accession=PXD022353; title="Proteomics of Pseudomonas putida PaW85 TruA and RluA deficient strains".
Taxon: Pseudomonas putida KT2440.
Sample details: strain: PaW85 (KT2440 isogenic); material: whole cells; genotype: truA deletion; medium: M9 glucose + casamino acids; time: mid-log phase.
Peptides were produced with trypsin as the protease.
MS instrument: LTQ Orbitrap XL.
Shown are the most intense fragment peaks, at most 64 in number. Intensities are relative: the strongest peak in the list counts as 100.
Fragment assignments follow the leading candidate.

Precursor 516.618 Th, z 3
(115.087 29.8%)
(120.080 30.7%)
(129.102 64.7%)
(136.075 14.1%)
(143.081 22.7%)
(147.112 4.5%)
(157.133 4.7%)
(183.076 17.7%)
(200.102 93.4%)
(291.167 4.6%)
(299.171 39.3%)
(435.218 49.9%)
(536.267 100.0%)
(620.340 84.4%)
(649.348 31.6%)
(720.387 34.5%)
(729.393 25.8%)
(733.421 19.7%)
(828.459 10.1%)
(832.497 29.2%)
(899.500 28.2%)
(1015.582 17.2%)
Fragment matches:
115.09: a2
120.08: imm F
129.10: y1-H2O
143.08: b2
147.11: y1
291.17: y3
435.22: y5
536.27: y6
620.34: b13-H2O++
649.35: y7
720.39: y8
729.39: b7
828.46: b8
899.50: b9
1015.58: y11
Potential peptides:
#1 AAFDKPVVAITGSSGK	very strong
Formula: C69H114N18O22
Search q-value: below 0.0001
Source protein: UDP-N-acetylmuramoyl-tripeptide--D-alanyl-D-alanine ligase (murF, Q88N80)
Organism: Pseudomonas putida
Observed mass: 1546.832 Da